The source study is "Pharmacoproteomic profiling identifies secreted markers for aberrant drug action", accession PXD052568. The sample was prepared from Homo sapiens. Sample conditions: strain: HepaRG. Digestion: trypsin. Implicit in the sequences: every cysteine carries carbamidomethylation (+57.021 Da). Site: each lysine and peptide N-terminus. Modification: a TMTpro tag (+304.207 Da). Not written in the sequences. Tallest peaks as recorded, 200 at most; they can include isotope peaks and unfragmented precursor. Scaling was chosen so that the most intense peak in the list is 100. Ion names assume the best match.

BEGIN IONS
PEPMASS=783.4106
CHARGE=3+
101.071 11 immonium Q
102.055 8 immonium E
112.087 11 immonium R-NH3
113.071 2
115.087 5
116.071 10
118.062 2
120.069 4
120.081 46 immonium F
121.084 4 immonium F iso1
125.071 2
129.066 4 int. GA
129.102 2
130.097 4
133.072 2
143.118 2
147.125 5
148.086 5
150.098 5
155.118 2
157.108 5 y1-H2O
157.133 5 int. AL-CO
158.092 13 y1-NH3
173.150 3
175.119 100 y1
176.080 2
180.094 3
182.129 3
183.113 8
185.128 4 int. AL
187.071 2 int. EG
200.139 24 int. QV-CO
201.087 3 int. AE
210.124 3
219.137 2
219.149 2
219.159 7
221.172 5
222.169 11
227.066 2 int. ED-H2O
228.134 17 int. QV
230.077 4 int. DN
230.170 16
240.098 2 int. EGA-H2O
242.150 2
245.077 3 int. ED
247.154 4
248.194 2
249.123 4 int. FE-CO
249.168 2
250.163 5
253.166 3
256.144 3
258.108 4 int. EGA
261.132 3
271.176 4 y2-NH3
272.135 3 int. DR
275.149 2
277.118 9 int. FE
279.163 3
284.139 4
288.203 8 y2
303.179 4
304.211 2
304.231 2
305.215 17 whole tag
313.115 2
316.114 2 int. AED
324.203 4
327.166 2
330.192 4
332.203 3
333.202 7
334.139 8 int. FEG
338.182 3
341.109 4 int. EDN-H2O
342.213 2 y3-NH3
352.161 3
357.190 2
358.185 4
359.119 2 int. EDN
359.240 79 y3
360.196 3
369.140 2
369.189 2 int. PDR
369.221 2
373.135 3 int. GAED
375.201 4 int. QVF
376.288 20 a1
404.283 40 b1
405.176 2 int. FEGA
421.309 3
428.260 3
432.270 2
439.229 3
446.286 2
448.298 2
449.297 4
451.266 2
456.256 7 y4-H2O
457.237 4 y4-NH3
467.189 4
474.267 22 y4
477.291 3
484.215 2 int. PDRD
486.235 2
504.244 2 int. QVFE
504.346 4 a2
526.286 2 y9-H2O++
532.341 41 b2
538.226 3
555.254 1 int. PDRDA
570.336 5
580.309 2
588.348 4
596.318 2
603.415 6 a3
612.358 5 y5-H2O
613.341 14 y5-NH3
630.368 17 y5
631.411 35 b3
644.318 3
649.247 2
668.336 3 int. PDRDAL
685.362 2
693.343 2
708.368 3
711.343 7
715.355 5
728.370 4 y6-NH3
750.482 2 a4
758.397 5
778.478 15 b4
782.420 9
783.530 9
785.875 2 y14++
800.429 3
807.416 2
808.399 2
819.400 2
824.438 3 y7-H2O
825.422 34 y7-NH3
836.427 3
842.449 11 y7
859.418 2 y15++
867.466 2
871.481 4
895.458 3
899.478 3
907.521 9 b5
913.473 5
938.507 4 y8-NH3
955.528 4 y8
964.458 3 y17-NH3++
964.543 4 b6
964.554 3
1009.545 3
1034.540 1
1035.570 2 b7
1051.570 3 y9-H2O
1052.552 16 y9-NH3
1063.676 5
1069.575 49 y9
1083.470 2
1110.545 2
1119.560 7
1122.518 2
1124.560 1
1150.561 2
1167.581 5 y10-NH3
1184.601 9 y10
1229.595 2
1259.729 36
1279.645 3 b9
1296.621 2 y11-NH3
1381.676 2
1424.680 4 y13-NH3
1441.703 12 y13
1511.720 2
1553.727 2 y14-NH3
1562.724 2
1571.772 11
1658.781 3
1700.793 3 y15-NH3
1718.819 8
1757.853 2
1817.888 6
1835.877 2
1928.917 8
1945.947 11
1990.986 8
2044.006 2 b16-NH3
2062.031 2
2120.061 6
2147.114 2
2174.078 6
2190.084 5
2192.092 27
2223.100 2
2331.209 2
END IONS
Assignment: VQVFEGAEDNLPDRDALR (confidence 99%)
Elemental formula: C95[13C]7H163N27[15N]2O34
Monoisotopic mass: 2347.2093 Da
Cleavages seen: 16 of 17
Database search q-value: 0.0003
Species: Homo sapiens
Precursor neutral mass: 2347.210 Da
Order not shown by the fragments: P12-D13